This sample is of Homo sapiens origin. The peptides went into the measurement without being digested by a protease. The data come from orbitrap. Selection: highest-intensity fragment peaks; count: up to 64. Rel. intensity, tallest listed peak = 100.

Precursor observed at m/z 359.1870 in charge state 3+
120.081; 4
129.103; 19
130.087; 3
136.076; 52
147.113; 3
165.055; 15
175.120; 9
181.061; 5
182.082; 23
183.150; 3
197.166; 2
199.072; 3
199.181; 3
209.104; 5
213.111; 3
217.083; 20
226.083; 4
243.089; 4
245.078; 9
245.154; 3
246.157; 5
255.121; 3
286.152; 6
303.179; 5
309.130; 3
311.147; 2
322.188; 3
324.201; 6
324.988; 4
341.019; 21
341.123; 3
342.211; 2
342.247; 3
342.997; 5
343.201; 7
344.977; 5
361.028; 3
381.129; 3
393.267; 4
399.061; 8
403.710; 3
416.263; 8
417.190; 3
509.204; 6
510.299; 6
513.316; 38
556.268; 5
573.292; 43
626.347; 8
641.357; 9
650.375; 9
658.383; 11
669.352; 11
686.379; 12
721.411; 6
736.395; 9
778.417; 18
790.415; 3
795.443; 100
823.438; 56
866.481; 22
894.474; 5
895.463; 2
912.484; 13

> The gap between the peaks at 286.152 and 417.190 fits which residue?
It works out to 131.038, which fits methionine (M) (residue mass 131.040).

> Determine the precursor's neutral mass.
(m/z − 1.00728) × 3 = 1074.539 Da.

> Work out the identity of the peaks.
a6 795.443; b6 823.438; Imm-Y 136.076; b4 573.292; y1 182.082; a7 866.481; b5 686.379; a5 658.383; b5-NH3 669.352; b2 286.152; b7 894.474; b4-NH3 556.268; b6-NH3^2 403.710; IHA internal 322.188; b3 417.190

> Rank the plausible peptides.
REMRIHAY [firm, 99%]
Probable co-eluting peptide: KLLAHPLQR (3+), giving y1 175.120; y2 303.179; y3 416.263; y4 513.316; y5 650.375; y6 721.411